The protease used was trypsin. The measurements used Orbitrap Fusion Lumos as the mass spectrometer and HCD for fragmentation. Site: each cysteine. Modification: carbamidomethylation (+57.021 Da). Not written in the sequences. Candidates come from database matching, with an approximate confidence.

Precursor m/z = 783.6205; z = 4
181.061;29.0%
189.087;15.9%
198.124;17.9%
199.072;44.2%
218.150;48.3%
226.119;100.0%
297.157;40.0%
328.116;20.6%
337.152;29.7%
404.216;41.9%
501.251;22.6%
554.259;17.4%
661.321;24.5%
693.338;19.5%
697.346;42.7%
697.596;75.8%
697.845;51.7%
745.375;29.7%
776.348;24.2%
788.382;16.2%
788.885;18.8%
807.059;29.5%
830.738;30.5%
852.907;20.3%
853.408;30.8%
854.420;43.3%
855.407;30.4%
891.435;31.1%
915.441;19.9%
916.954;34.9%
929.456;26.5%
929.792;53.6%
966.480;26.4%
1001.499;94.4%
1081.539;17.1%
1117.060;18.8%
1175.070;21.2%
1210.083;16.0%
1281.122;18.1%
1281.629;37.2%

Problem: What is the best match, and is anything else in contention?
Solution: ESEPQAAADATEVKESTEEKPKDAADGEAK
ID confidence: 99%
Runners-up: n/a

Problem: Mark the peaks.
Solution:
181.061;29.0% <unassigned>
189.087;15.9% <a2>
198.124;17.9% <int. PQ-CO>
199.072;44.2% <b2-H2O>
218.150;48.3% <y2>
226.119;100.0% <int. PQ>
297.157;40.0% <int. PQA>
328.116;20.6% <b3-H2O>
337.152;29.7% <unassigned>
404.216;41.9% <y4>
501.251;22.6% <y10^2>
554.259;17.4% <int. PQAAAD>
661.321;24.5% <y7>
693.338;19.5% <unassigned>
697.346;42.7% <y27^4>
697.596;75.8% <y27^4+i>
697.845;51.7% <y27^4+2i>
745.375;29.7% <unassigned>
776.348;24.2% <y8>
788.382;16.2% <y15^2>
788.885;18.8% <y15^2+i>
807.059;29.5% <y23^3>
830.738;30.5% <y24^3>
852.907;20.3% <y16^2>
853.408;30.8% <y16^2+i>
854.420;43.3% <y25^3>
855.407;30.4% <unassigned>
891.435;31.1% <unassigned>
915.441;19.9% <unassigned>
916.954;34.9% <y17^2>
929.456;26.5% <y27^3>
929.792;53.6% <y27^3+i>
966.480;26.4% <y18^2>
1001.499;94.4% <y10>
1081.539;17.1% <y20^2>
1117.060;18.8% <y21^2>
1175.070;21.2% <unassigned>
1210.083;16.0% <y23^2>
1281.122;18.1% <y25^2>
1281.629;37.2% <y25^2+i>